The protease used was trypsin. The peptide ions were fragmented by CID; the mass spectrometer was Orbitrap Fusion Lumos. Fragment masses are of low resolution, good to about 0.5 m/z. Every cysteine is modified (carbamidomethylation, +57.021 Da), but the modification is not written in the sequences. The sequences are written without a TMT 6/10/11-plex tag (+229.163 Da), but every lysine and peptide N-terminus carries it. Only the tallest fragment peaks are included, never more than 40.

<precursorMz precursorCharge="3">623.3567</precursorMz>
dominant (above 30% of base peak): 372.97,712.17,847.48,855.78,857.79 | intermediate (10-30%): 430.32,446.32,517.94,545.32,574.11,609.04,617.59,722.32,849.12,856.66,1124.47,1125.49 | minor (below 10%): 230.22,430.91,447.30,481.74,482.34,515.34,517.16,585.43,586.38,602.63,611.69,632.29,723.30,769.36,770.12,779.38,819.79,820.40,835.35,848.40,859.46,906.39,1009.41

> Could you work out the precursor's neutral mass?
Multiplying (m/z − 1.00728) by 3 gives a neutral mass of 1867.048 Da.

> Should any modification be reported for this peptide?
No, there is none to report.

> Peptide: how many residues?
12 amino acid residues.

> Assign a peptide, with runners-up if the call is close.
TDVSFTEDVLKR
Confidence: 0.99

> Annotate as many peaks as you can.
y4++ at 372.97, y10++ at 712.17, b11++ at 847.48, b8 at 1124.47, b2 at 446.32, y5++ at 430.32, b8 M+1 at 1125.49, p-H2O+++ at 617.59, b3 or y7++ at 545.32, a3 at 517.16, y2-NH3 at 515.34, b5 at 779.38, b2 M+1 at 447.30, b7 at 1009.41, b4 at 632.29, y11++ at 769.36, y5 at 859.46

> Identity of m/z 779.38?
m/z 779.38, ion b5, the first 5 residues (TDVSF), charge 1+.

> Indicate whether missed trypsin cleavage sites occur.
1: after K11.